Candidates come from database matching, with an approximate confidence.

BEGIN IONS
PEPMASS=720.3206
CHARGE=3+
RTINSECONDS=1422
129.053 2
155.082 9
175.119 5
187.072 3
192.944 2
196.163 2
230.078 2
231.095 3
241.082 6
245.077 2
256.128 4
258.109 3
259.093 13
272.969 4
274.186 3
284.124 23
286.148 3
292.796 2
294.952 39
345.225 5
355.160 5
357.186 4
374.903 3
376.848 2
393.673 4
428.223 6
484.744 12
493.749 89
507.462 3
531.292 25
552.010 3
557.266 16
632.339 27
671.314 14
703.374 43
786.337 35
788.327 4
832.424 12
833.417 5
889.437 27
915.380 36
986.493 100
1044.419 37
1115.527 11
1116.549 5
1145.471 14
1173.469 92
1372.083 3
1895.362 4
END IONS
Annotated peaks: int PG at 155.082, y1 at 175.119, int GE at 187.072, int ND at 230.078, int EE-H2O at 241.082, int DE at 245.077, int GEA at 258.109, int EE at 259.093, y2 at 274.186, int EPG at 284.124, b2 at 286.148, y3 at 345.225, int PGEA at 355.160, b3 at 357.186, b7^2 at 393.673, b4 at 428.223, y10-H2O^2 at 484.744, y10^2 at 493.749, y5 at 531.292, b5 at 557.266, y6 at 632.339, b6 at 671.314, y7 at 703.374, b7 at 786.337, y8 at 832.424, y9 at 889.437, b8 at 915.380, y10 at 986.493, b9 at 1044.419, y11 at 1115.527, a10 at 1145.471, b10 at 1173.469
Ranking: {"REAAENDEEEPGEATGEAVR": 0.99}
Error: -0.5 ppm
Matched intensity: 88%
Cleavages seen: 17 of 19
Source protein: Junctional sarcoplasmic reticulum protein 1 (JSRP1, Q96MG2)
Organism: Homo sapiens
Precursor neutral mass: 2157.940 Da

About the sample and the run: This one is from Homo sapiens. Method used for fragmentation: HCD.